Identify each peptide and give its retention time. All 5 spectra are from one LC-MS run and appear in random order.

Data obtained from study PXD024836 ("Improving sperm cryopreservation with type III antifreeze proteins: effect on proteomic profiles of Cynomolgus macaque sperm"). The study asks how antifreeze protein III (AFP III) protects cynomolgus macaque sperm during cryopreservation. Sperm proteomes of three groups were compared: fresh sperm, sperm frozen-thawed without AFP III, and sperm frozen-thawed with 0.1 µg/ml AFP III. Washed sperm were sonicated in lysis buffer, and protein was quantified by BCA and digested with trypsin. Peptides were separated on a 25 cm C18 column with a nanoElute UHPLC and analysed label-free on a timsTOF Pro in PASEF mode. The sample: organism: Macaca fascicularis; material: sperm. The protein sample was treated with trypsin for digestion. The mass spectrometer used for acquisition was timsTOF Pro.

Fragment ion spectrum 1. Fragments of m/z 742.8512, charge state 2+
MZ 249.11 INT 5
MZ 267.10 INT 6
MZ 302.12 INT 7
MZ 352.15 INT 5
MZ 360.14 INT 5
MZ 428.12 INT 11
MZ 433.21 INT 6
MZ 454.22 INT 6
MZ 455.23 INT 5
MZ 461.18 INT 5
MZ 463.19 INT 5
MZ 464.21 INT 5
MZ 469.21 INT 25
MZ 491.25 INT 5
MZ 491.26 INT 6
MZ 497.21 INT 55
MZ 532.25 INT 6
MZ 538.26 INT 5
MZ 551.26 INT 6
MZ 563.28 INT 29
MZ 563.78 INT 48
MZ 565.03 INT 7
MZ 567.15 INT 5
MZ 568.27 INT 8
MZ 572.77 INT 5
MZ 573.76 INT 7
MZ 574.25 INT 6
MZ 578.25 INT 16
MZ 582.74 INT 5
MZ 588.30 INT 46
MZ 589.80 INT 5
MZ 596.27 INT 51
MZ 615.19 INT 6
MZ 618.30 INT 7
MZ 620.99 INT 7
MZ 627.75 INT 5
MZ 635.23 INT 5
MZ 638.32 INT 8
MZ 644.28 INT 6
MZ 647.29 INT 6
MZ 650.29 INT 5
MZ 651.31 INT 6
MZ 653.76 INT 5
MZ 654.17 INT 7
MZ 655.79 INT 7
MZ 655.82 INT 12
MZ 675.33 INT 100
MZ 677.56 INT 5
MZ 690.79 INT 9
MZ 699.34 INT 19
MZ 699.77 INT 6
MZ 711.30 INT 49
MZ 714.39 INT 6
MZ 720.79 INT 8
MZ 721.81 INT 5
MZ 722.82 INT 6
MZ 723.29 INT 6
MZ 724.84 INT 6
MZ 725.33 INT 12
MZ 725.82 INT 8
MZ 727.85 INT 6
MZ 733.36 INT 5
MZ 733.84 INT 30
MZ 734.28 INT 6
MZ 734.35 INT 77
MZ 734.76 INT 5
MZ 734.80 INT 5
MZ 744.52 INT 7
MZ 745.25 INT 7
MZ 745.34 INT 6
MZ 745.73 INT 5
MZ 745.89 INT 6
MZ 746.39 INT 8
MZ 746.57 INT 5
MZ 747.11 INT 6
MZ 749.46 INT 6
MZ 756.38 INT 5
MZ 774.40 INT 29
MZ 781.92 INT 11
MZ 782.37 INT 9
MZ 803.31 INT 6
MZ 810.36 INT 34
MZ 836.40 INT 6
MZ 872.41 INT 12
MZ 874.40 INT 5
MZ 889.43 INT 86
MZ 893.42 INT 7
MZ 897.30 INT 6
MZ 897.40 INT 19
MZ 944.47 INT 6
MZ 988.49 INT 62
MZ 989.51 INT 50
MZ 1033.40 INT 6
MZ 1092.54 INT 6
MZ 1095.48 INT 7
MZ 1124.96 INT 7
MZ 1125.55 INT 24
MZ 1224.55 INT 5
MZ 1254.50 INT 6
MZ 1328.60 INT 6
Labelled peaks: y(4) 491.25, y(5) 588.30, y(6) 675.33, y(7) 774.40, y(8) 889.43, y(9) 988.49, y(10) 1125.55, y(10) 2+ 563.28, y(12) 2+ 655.82, y(13) 2+ 699.34, b(4) 360.14, b(5) 497.21, b(6) 596.27, b(7) 711.30, b(8) 810.36, b(9) 897.40, b(11) 1095.48, b(13) 2+ 655.79, y(7)-H2O 756.38, y(8)-NH3 872.41, y(11)-H2O 2+ 618.30, b(13)-NH3 2+ 647.29, a(5) 469.21, a(8) 782.37, precursor-H2O 2+ 733.84, precursor-NH3 2+ 734.35
Sequences that fit:
- SSGQHVDVSPTSQR: 99%
RT (min): 6.4

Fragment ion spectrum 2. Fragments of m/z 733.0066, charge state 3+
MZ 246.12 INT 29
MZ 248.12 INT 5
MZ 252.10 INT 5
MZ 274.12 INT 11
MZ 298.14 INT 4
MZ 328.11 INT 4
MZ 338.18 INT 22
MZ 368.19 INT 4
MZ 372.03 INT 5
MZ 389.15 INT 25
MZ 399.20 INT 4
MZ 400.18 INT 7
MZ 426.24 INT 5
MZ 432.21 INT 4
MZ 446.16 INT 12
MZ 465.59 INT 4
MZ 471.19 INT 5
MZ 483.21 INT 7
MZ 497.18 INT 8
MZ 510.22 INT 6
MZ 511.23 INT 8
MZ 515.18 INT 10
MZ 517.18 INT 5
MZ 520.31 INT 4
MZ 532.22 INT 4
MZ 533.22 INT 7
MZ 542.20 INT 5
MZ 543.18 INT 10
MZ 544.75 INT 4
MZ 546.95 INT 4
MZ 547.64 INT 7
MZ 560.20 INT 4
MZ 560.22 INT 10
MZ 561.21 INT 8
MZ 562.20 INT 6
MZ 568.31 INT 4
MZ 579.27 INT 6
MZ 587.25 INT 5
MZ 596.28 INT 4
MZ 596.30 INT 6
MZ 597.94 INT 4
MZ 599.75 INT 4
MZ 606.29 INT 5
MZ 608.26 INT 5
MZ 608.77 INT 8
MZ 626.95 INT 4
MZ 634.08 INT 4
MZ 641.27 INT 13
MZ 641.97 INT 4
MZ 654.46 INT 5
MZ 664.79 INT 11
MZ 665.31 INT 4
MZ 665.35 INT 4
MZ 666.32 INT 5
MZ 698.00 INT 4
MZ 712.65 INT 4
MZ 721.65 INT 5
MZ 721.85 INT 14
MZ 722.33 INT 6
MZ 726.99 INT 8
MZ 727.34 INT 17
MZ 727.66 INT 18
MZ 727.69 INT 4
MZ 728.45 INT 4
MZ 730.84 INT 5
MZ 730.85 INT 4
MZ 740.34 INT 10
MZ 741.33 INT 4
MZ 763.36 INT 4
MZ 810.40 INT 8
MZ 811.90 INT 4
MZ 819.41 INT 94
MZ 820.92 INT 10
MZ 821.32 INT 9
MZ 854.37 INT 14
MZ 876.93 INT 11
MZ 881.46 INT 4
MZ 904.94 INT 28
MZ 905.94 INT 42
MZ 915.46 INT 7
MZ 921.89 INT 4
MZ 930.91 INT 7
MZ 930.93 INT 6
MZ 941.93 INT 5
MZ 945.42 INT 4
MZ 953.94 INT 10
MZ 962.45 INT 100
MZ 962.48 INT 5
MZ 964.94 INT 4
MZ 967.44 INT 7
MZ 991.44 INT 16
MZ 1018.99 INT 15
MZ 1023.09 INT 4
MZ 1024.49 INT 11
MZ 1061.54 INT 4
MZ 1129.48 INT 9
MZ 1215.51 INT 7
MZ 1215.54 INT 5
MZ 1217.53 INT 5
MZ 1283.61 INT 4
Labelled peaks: y(2) 338.18, y(4) 510.22, y(5) 641.27, y(6) 740.34, y(7) 854.37, y(8) 991.44, y(10) 1215.54, y(10) 2+ 608.26, y(14) 2+ 819.41, y(16) 2+ 904.94, y(17) 2+ 962.45, y(17) 3+ 641.97, y(18) 2+ 1018.99, b(2) 274.12, b(3) 389.15, b(4) 446.16, b(5) 560.20, y(6)-H2O 722.33, y(10)-NH3 2+ 599.75, y(14)-H2O 2+ 810.40, y(17)-NH3 2+ 953.94, b(5)-H2O 542.20, b(5)-NH3 543.18, b(17)-NH3 2+ 921.89, a(2) 246.12, precursor-H2O 3+ 726.99, precursor-NH3 3+ 727.34, internal GNPV 368.19, internal IDGN 400.18
Sequences that fit:
- C[Carbamidomethyl]IDGNPVLLSHHNVMGDYR: 99%
RT (min): 31.1

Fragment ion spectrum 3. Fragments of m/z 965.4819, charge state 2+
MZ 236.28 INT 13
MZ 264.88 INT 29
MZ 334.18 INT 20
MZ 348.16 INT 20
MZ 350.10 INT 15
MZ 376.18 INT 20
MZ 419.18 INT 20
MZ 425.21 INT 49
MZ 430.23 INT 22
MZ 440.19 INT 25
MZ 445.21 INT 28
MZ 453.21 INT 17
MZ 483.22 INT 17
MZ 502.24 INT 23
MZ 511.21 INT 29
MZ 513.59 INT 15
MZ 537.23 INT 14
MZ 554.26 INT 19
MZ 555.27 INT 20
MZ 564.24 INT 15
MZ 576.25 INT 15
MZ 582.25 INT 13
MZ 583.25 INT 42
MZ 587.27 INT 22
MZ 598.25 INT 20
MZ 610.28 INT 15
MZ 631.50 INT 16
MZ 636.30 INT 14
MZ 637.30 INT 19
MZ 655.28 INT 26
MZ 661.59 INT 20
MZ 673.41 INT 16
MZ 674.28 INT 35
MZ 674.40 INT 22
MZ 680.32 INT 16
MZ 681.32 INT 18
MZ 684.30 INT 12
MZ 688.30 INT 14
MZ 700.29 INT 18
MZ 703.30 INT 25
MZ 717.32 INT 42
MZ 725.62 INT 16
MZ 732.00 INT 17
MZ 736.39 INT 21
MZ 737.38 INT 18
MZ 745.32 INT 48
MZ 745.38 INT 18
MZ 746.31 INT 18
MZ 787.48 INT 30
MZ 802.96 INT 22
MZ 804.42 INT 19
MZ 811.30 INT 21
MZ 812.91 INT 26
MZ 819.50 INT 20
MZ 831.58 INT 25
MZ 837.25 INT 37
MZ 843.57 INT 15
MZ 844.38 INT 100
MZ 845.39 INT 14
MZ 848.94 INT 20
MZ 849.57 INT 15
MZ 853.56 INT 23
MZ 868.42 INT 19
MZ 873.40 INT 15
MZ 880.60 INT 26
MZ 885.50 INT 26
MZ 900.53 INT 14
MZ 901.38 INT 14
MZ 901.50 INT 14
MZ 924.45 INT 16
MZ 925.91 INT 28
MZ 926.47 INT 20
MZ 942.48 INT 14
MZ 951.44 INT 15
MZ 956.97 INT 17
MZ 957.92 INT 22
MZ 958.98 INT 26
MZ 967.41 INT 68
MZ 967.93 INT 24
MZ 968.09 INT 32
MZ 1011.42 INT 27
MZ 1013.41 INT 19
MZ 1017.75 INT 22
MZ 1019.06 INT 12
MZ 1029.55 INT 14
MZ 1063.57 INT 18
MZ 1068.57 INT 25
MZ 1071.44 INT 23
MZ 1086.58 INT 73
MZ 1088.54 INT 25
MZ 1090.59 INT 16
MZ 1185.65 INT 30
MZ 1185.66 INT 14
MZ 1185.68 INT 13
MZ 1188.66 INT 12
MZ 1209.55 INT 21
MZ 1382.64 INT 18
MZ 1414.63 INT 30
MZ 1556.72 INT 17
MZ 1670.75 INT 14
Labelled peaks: y(6) 673.41, y(8) 900.53, y(9) 1029.55, y(10) 1086.58, y(11) 1185.66, y(14) 2+ 812.91, b(4) 453.21, b(5) 582.25, b(6) 745.32, b(7) 844.38, b(13) 1556.72, b(15) 1670.75, y(10)-H2O 1068.57, y(14)-NH3 2+ 804.42, b(5)-H2O 564.24, a(5) 554.26, a(6) 717.32, precursor-NH3 2+ 956.97
Sequences that fit:
- YAAFEYVGENIWLGGIK: 99%
RT (min): 75.0

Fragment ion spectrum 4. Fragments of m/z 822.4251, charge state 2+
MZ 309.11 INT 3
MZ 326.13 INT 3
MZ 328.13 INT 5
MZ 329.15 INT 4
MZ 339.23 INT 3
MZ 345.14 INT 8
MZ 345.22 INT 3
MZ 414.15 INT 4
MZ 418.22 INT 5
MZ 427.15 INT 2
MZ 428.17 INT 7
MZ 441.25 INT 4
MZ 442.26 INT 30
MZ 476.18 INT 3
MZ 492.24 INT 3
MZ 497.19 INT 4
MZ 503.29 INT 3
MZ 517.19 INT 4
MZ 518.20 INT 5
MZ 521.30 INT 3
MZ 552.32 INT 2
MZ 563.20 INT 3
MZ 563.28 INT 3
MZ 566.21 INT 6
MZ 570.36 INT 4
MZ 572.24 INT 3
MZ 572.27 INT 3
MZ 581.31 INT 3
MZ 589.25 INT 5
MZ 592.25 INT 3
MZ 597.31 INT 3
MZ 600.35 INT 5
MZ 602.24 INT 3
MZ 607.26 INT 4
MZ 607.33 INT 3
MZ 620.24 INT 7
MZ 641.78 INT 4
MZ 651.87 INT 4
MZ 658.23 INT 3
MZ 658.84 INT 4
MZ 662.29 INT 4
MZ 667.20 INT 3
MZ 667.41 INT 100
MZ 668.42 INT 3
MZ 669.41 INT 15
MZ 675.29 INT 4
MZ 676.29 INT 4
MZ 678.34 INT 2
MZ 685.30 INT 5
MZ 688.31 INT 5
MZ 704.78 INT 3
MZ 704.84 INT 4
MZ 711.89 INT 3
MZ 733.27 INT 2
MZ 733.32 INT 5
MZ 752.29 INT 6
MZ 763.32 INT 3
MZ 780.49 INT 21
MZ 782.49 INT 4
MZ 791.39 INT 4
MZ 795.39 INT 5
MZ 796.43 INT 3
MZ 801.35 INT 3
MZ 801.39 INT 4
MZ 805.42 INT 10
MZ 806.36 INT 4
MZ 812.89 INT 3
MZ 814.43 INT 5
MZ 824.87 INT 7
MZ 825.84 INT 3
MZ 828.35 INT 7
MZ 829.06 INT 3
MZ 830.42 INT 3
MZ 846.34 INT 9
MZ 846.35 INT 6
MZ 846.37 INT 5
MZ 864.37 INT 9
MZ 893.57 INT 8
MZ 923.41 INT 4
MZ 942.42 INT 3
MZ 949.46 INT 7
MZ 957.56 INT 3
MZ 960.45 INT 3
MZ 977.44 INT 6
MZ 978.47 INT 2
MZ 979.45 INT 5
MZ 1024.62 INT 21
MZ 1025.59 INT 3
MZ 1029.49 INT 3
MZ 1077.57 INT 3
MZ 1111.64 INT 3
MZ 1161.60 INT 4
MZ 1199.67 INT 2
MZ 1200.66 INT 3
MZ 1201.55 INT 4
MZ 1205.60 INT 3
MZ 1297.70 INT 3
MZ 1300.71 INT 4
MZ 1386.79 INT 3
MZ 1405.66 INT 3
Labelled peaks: y(4) 442.26, y(5) 570.36, y(6) 667.41, y(7) 780.49, y(8) 893.57, y(9) 1024.62, y(10) 1111.64, b(4) 345.14, b(7) 620.24, b(9) 864.37, b(10) 977.44, b(5)-H2O 428.17, b(7)-H2O 602.24, b(8)-H2O 733.27, b(9)-H2O 846.37, a(7) 592.25, a(10) 949.46, internal IPK 339.23, internal PKPPT 521.30
Sequences that fit:
- GEASTSSMLIPKPPTK: 99%
RT (min): 26.0

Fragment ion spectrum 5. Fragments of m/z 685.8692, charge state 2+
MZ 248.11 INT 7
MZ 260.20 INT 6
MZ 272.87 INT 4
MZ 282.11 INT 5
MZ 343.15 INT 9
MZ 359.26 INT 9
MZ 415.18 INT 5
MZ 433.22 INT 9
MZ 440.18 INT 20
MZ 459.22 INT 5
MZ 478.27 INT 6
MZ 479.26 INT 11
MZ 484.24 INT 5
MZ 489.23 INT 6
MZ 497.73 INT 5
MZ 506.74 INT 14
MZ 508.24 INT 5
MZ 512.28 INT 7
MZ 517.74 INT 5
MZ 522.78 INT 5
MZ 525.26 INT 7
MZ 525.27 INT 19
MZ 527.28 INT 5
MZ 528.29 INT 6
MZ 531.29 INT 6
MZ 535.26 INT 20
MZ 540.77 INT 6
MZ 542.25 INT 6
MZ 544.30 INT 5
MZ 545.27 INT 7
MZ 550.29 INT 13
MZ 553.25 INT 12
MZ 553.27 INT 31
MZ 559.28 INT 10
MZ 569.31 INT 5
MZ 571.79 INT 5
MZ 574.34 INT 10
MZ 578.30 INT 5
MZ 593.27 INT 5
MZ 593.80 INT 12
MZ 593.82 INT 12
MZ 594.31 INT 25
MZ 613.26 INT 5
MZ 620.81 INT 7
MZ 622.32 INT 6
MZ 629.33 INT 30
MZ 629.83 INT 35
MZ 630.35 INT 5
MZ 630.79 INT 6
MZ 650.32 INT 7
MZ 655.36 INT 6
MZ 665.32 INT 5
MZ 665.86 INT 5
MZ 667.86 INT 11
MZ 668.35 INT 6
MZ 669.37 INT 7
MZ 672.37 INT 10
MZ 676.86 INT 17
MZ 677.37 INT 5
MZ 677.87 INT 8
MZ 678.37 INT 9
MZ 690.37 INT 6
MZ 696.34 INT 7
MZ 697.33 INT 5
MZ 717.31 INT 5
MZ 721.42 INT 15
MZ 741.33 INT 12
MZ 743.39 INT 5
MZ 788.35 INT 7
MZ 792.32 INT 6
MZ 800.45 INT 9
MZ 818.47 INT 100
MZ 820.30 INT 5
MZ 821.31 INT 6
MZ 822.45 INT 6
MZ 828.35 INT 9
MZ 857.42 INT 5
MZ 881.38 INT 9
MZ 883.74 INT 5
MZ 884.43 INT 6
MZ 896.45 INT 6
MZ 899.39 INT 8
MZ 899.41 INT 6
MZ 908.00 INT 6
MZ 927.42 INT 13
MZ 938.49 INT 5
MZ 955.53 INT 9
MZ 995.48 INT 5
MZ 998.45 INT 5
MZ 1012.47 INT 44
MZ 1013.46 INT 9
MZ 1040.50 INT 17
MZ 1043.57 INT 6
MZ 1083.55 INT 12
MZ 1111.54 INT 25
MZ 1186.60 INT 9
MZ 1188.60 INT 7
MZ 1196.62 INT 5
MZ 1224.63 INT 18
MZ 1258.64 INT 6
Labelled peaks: y(2) 260.20, y(3) 359.26, y(5) 574.34, y(6) 721.42, y(7) 818.47, y(8) 955.53, y(8) 2+ 478.27, y(10) 2+ 550.29, y(11) 1186.60, y(11) 2+ 593.82, y(12) 2+ 629.33, b(6) 553.27, b(7) 650.32, b(9) 884.43, b(10) 1012.47, b(10) 2+ 506.74, b(11) 1111.54, b(12) 1224.63, y(7)-H2O 800.45, y(8)-NH3 938.49, y(12)-NH3 2+ 620.81, b(6)-H2O 535.26, b(10)-H2O 2+ 497.73, a(6) 525.27, a(11) 1083.55, precursor-H2O 2+ 676.86, precursor-NH3 2+ 677.37, internal PFSQV 559.28, internal PFSQVL 672.37, y(12) 2+ 13C 629.83
Sequences that fit:
- IASGSHPFSQVLK: 99%
RT (min): 43.6